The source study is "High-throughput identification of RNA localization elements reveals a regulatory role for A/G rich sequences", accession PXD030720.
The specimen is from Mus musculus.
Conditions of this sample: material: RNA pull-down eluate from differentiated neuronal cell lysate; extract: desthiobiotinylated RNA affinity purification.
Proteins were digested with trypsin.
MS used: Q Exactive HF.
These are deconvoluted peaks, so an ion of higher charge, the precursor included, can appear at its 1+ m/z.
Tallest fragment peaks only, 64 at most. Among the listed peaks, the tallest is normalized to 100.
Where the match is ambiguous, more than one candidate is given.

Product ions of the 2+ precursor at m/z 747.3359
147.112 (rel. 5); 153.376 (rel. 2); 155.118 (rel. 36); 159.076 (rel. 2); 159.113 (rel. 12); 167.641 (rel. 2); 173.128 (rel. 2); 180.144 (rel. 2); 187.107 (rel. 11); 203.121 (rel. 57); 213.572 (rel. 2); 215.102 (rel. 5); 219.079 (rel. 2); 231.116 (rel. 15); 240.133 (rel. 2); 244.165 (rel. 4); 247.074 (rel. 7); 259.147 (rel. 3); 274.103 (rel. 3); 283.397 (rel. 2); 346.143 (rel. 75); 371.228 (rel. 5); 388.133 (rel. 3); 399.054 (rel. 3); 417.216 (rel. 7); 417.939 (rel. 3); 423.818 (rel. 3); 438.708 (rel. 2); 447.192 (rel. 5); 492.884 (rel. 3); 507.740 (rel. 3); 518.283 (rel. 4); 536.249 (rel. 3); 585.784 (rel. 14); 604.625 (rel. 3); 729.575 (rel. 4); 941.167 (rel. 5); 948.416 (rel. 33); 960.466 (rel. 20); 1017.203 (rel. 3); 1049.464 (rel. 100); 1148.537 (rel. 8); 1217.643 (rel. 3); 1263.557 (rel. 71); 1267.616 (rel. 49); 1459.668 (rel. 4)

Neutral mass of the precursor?
It comes to 1492.657 Da, via (m/z − 1.00728) × 2.

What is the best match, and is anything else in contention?
VMDVTGDEEEEIK
ID confidence: secure, 99%

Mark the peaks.
- y1, 147.112
- int TG, 159.076
- int DV-CO, 187.107
- a2, 203.121
- int DV, 215.102
- int MD-CO, 219.079
- b2, 231.116
- int MD, 247.074
- int TGD, 274.103
- b3, 346.143
- y3-H2O, 371.228
- int EEE, 388.133
- int MDVT, 447.192
- y4, 518.283
- y8, 948.416
- y9, 1049.464
- y10, 1148.537
- y11, 1263.557

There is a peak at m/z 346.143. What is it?
m/z: 346.143 | Ion: b3 | Description: the first 3 residues (VMD), charge 1+